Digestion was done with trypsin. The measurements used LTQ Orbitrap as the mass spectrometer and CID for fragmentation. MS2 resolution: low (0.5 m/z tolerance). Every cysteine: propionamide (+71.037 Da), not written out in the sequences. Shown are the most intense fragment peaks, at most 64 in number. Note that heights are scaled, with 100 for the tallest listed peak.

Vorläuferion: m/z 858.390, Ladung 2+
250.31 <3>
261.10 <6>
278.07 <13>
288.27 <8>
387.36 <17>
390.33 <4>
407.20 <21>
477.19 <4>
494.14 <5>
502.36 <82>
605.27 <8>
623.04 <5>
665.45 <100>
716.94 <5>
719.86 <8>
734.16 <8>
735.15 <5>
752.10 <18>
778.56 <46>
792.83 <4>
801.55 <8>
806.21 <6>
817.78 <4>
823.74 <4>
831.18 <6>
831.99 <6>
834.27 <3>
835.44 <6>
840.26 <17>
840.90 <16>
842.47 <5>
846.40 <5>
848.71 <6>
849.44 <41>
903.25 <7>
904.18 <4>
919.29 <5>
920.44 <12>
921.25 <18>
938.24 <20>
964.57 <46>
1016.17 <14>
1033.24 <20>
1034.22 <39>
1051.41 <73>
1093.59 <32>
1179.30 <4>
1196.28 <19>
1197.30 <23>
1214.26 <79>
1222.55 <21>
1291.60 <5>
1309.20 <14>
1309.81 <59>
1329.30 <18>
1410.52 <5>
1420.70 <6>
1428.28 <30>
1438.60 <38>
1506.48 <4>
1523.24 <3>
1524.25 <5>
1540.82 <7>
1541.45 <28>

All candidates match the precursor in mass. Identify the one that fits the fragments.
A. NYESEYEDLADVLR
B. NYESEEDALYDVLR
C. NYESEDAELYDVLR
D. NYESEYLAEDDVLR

Candidate B. Ion types: b and y; matched: 17 for A, 24 for B, 21 for C and 18 for D.

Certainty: very high
Ions assigned: {"261.10": "b2-17", "278.07": "b2", "288.27": "y2", "387.36": "y3", "407.20": "b3", "477.19": "b4-17", "494.14": "b4", "502.36": "y4", "605.27": "b5-18", "623.04": "b5", "665.45": "y5", "719.86": "y12^2+", "734.16": "b6-18", "752.10": "b6", "778.56": "y6", "801.55": "y13^2+", "920.44": "b8-18", "921.25": "b8-17", "938.24": "b8", "964.57": "y8", "1033.24": "b9-18", "1051.41": "b9", "1093.59": "y9", "1196.28": "b10-18", "1197.30": "b10-17", "1214.26": "b10", "1222.55": "y10", "1291.60": "y11-18", "1309.81": "y11", "1329.30": "b11", "1410.52": "b12-18", "1420.70": "y12-18", "1438.60": "y12", "1541.45": "b13"}